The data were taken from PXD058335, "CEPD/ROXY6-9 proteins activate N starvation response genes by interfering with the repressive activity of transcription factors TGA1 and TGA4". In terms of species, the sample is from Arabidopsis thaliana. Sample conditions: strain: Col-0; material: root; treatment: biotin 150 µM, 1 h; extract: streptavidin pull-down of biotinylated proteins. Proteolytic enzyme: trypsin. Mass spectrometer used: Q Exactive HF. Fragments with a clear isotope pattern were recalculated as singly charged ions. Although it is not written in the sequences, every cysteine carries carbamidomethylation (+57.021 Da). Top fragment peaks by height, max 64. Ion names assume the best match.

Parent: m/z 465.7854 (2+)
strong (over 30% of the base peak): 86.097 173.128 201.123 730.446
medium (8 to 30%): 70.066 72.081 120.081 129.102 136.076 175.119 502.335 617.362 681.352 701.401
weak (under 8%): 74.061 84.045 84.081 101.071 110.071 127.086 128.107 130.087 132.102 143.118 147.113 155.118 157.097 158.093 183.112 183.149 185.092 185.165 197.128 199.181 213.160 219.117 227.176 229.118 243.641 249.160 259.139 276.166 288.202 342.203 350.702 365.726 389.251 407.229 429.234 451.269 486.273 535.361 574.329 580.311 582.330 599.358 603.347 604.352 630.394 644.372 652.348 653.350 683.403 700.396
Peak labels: 173.128 a(2) | 86.097 immonium L/I | 201.123 b(2) | 730.446 y(6) | 617.362 y(5) | 502.335 y(4) | 72.081 immonium V | 175.119 y(1) | 389.251 y(3) | 74.061 a(1) | 229.118 ID internal | 185.165 VI-CO internal | 276.166 y(2) | 199.181 IL-CO internal | 213.160 VI internal | 342.203 IDI internal | 183.112 b(2)-H2O | 365.726 y(6)^2 | 429.234 b(4) | 158.093 y(1)-NH3 | 259.139 y(2)-NH3 | 227.176 IL internal
Putative IDs:
- TVIDILTR, very strong
Monoisotopic mass: 929.5546 Da | Mass error: +1.8 ppm | Backbone bonds with an ion: 6 of 7 | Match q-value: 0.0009 | Protein: Syntaxin-71 (SYP71, Q9SF29) | Location: 2-9 | Species: Arabidopsis thaliana | Order not shown by the fragments: T1-V2